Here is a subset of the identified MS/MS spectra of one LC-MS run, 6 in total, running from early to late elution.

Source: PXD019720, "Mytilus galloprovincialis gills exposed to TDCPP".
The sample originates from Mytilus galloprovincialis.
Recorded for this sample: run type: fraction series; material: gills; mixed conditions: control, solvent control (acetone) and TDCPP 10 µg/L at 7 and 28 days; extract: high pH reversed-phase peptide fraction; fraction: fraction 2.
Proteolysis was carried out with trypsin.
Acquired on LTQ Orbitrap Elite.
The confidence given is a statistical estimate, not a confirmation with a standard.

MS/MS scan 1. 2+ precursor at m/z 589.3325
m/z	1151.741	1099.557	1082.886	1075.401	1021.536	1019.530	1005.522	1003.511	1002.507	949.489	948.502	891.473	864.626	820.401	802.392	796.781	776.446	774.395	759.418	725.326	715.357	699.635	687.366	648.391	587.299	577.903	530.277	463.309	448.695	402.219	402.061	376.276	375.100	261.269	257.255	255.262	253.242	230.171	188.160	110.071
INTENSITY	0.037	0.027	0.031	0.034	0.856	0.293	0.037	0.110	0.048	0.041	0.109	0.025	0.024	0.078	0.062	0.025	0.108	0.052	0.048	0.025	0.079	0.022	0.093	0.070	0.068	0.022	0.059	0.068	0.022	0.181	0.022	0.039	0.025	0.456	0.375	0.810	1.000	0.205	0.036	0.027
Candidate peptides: {"[TMT6plex]-GDQGQSK[TMT6plex]": "90%"}
Chemical formula: C43[13C]8H86N12[15N]2O17
Bond coverage: 6 of 6
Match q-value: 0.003
Protein: Nuclear protein MDM1 (MGAL_10B091164, A0A8B6FBF4)
Species: Mytilus galloprovincialis
Explained peaks: 376.276 (y1), 463.309 (y2), 648.391 (y4), 776.446 (y5), 891.473 (y6), 402.219 (b2), 530.277 (b3), 587.299 (b4), 715.357 (b5), 802.392 (b6), 759.418 (y5-NH3), 687.366 (a5), 774.395 (a6), 230.171 (intact tag)

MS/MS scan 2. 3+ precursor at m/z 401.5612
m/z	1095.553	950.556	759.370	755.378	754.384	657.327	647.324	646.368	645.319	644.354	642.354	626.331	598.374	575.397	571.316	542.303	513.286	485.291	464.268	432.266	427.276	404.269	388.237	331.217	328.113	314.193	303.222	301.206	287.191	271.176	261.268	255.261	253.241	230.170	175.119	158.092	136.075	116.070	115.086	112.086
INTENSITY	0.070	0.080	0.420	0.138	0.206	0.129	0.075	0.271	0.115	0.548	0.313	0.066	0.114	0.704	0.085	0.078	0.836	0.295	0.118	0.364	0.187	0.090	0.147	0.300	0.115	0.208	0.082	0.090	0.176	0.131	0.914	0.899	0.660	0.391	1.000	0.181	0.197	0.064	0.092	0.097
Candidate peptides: {"[TMT6plex]-TTPDDLRR": "99%"}
Chemical formula: C47[13C]4H88N15[15N]O17
Bond coverage: 4 of 7
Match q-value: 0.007
Protein: Splicing factor, arginine/serine-rich 2 (MGAL_10B030242, A0A8B6D9Q5)
Species: Mytilus galloprovincialis
Explained peaks: 175.119 (y1), 331.217 (b1), 432.266 (b2), 759.370 (b5), 158.092 (y1-NH3), 314.193 (y2-NH3), 427.276 (y3-NH3), 542.303 (y4-NH3), 657.327 (y5-NH3), 754.384 (y6-NH3), 626.331 (b4-H2O), 303.222 (a1), 404.269 (a2), 328.113 (internal PDD), 112.086 (imm R-NH3), 230.170 (intact tag)

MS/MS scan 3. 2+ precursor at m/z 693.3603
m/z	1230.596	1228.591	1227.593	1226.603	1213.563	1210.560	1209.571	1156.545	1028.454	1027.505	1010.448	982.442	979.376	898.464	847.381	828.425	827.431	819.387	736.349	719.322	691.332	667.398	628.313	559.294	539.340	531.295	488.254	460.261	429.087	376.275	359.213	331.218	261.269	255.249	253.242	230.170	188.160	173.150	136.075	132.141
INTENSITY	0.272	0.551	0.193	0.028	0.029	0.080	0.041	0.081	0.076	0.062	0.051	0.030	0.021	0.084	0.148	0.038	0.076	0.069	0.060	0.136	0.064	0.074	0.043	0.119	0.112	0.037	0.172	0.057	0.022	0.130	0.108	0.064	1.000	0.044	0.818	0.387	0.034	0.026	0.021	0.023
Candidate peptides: {"[TMT6plex]-EEAC[Carbamidomethyl]QYK[TMT6plex]": "99%"}
Chemical formula: C54[13C]8H98N12[15N]2O19S
Bond coverage: 6 of 6
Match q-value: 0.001
Protein: Uncharacterized protein (AM593_04984, A0A3R5Q1G5)
Species: Mytilus galloprovincialis
Explained peaks: 376.275 (y1), 539.340 (y2), 667.398 (y3), 827.431 (y4), 898.464 (y5), 1027.505 (y6), 359.213 (b1), 488.254 (b2), 559.294 (b3), 719.322 (b4), 847.381 (b5), 1010.448 (b6), 331.218 (a1), 460.261 (a2), 531.295 (a3), 691.332 (a4), 819.387 (a5), 136.075 (imm Y), 230.170 (intact tag)

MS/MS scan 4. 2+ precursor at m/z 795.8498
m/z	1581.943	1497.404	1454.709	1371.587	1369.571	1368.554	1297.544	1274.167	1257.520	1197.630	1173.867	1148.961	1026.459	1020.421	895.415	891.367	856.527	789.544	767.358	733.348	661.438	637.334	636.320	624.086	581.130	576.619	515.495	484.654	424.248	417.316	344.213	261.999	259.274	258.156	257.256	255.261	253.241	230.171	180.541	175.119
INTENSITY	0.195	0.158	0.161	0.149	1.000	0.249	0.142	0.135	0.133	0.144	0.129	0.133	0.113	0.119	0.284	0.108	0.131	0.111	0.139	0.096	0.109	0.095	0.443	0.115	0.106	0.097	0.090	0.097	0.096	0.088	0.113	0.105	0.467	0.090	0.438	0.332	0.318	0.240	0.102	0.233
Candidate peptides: {"[TMT6plex]-NYEMQMNEM[Oxidation]R": "95%", "[TMT6plex]-NYEMQM[Oxidation]NEMR": "5%"}
Chemical formula: C61[13C]4H104N17[15N]O22S3
Bond coverage: 6 of 9
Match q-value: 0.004
Protein: Uncharacterized protein (MGAL_10B077567, A0A8B6HIW0)
Species: Mytilus galloprovincialis
Explained peaks (top candidate): 175.119 (y1), 344.213 (b1), 636.320 (b3), 767.358 (b4), 895.415 (b5), 1026.459 (b6), 258.156 (y2-CH4SO), 1020.421 (y8-CH4SO), 230.171 (intact tag)

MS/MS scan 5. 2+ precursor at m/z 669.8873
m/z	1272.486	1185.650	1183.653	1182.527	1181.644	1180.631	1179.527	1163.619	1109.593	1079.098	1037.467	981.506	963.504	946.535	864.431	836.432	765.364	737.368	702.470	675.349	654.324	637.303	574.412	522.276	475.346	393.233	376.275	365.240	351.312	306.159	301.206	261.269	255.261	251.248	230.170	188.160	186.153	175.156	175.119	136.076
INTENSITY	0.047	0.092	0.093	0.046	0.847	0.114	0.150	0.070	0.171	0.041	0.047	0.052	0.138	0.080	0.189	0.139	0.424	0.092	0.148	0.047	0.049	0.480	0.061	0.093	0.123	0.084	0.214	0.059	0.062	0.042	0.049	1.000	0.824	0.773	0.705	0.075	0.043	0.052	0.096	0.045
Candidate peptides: {"[TMT6plex]-YEDQVVK[TMT6plex]": "99%"}
Chemical formula: C55[13C]8H101N11[15N]2O18
Bond coverage: 6 of 6
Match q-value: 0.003
Protein: NADH dehydrogenase [ubiquinone] 1 alpha subcomplex subunit 7 (MGAL_10B058438, A0A8B6FLR3)
Species: Mytilus galloprovincialis
Explained peaks: 376.275 (y1), 475.346 (y2), 574.412 (y3), 702.470 (y4), 946.535 (y6), 393.233 (b1), 522.276 (b2), 637.303 (b3), 765.364 (b4), 864.431 (b5), 963.504 (b6), 365.240 (a1), 737.368 (a4), 836.432 (a5), 136.076 (imm Y), 230.170 (intact tag)

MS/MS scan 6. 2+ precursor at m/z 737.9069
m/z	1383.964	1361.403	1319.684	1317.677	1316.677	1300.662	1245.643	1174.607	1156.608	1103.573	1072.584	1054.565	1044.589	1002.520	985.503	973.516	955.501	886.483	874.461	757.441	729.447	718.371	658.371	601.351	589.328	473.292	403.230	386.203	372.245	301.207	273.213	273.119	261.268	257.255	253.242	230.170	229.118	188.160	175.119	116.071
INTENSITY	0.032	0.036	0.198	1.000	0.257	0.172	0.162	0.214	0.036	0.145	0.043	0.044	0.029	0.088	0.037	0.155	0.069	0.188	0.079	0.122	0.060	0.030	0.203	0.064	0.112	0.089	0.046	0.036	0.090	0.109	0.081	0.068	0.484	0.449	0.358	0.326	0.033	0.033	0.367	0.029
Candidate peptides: {"[TMT6plex]-AATQGVESVIDR": "99%"}
Chemical formula: C59[13C]4H108N17[15N]O22
Bond coverage: 10 of 11
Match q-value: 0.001
Protein: Annexin (MGAL_10B036315, A0A8B6HKX6)
Species: Mytilus galloprovincialis
Explained peaks: 175.119 (y1), 403.230 (y3), 589.328 (y5), 718.371 (y6), 874.461 (y8), 1002.520 (y9), 1103.573 (y10), 1174.607 (y11), 301.207 (b1), 372.245 (b2), 473.292 (b3), 601.351 (b4), 658.371 (b5), 757.441 (b6), 886.483 (b7), 973.516 (b8), 1072.584 (b9), 273.119 (y2-NH3), 386.203 (y3-NH3), 985.503 (y9-NH3), 955.501 (b8-H2O), 1054.565 (b9-H2O), 273.213 (a1), 729.447 (a6), 1044.589 (a9), 229.118 (internal VE), 230.170 (intact tag)